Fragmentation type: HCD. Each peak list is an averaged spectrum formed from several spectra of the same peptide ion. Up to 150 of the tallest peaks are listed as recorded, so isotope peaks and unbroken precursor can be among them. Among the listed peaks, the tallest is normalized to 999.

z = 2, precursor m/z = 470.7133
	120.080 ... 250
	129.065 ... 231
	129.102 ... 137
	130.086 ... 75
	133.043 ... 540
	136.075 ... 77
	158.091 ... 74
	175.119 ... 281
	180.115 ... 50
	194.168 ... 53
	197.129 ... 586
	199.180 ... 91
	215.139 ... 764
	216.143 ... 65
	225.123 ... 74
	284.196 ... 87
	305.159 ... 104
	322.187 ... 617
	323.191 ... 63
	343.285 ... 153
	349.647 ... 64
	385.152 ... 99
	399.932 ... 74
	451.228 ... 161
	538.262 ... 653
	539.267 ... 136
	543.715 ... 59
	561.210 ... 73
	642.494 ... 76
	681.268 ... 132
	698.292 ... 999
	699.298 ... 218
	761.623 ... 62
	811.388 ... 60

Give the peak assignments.
ion	m/z
y(1) +R	175.119
y(2) +F	322.187
y(3) +E	451.228
y(4) +S	538.262
y(5) +C[Carbamidomethyl]	698.292
y(5)(2+)	349.647
y(6) +I	811.388
y(1)-17	158.091
y(2)-17	305.159
y(5)-17	681.268
b(2)-18	225.123
b(3)-18	385.152
a(2)	215.139
imm(F)	120.080
imm(C(cam))	133.043
a(2) isotope	216.143
y(2) isotope	323.191
y(4) isotope	539.267
y(5) isotope	699.298

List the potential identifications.
EIC[Carbamidomethyl]SEFR, probability 99%